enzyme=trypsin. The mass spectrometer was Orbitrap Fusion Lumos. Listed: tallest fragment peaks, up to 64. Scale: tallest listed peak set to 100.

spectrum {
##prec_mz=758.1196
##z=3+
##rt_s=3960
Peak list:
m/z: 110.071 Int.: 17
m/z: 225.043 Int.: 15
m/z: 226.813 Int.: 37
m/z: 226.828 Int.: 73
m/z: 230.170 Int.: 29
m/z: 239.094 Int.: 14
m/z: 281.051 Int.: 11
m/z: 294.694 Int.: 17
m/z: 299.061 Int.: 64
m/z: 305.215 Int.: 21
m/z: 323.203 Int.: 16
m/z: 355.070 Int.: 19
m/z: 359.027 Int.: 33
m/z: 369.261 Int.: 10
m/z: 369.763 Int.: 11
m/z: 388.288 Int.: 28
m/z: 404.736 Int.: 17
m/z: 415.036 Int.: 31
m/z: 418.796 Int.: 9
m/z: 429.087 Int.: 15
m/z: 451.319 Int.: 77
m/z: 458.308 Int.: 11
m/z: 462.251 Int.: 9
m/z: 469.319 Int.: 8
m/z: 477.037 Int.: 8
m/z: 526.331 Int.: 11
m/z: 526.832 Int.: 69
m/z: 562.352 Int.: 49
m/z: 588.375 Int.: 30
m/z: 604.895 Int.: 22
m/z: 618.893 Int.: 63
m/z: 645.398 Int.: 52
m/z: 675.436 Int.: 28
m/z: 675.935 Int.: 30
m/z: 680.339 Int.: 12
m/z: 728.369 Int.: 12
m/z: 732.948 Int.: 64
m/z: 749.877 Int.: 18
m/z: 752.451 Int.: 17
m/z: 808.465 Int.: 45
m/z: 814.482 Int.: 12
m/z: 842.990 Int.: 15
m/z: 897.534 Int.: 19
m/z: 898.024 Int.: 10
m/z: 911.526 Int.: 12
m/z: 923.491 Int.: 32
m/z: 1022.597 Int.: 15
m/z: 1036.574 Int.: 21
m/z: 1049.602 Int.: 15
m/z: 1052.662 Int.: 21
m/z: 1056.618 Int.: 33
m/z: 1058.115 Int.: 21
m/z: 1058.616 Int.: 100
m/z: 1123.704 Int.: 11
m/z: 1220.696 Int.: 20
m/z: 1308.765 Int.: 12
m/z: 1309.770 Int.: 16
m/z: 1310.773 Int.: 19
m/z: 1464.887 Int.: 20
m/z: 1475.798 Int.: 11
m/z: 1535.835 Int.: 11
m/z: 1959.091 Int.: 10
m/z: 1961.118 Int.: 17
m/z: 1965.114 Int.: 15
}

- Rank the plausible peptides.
  [TMTpro]-K[TMTpro]VTDALLDYGHK[TMTpro]
Chance of being right: 99%

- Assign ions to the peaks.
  {"110.071": "immonium H", "294.694": "y2^2+", "305.215": "cleaved tag", "323.203": "y3^2+", "369.261": "b1^2+", "404.736": "y4^2+", "418.796": "b2^2+", "451.319": "y1", "462.251": "y5^2+", "469.319": "b3^2+", "526.832": "b4^2+", "562.352": "b5^2+", "588.375": "y2", "618.893": "b6^2+", "645.398": "y3", "675.436": "b7^2+", "675.935": "b7^2+ isotope", "732.948": "b8^2+", "752.451": "parent-NH3^3+", "808.465": "y4", "814.482": "b9^2+", "842.990": "b10^2+", "911.526": "b11^2+", "923.491": "y5", "1036.574": "y6", "1052.662": "b4", "1123.704": "b5", "1220.696": "y8", "1464.887": "b8", "1535.835": "y11"}

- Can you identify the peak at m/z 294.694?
  The ion y2^2+ gives the peak at m/z 294.694; it corresponds to the last 2 residues (HK), charge 2+.

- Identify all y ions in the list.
  y1, y2, y3, y4, y5, y6, y8 and y11.